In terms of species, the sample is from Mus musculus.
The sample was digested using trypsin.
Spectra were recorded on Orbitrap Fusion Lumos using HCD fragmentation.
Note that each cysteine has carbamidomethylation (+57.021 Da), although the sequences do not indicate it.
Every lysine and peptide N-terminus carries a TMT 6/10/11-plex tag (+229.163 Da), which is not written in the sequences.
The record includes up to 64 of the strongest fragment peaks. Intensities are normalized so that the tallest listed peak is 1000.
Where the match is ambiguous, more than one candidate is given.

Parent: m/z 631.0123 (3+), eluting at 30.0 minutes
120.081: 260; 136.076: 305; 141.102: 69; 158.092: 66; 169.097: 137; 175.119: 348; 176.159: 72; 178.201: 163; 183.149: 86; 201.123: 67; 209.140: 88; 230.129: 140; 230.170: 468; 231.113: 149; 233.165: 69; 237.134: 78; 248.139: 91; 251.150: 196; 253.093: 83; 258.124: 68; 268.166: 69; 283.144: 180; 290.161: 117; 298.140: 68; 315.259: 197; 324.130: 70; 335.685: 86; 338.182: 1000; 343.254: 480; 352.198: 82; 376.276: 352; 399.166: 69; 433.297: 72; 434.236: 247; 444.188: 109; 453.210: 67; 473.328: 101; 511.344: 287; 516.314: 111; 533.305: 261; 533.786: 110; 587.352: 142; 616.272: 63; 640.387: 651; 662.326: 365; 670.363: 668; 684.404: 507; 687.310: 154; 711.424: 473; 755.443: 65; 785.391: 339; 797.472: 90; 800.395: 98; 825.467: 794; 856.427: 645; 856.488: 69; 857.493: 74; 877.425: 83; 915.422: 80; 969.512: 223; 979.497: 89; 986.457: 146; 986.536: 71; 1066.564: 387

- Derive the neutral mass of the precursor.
  1890.015 Da, calculated as (m/z − 1.00728) × 3.

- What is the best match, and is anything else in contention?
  {"IPAEANPLADHVSATR": "99%"}

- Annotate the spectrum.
  141.10 [internal PA-CO]; 158.09 [y1-NH3+]; 169.10 [internal PA]; 175.12 [y1+]; 209.14 [internal HV-CO]; 230.17 [cleaved tag]; 237.13 [internal HV]; 253.09 [internal DH]; 298.14 [internal PAE]; 315.26 [a1+]; 324.13 [internal ADH]; 335.69 [y6++]; 343.25 [b1+]; 434.24 [y4+]; 511.34 [b3+]; 533.31 [y5+]; 533.79 [y10++]; 640.39 [b4+]; 670.36 [y6+]; 711.42 [b5+]; 785.39 [y7+]; 797.47 [a6+]; 825.47 [b6+]; 856.43 [y8+]; 969.51 [y9+]; 1066.56 [y10+]

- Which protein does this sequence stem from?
  E3 ubiquitin-protein ligase MARCHF5 (Marchf5, Q3KNM2), residues 193 to 208.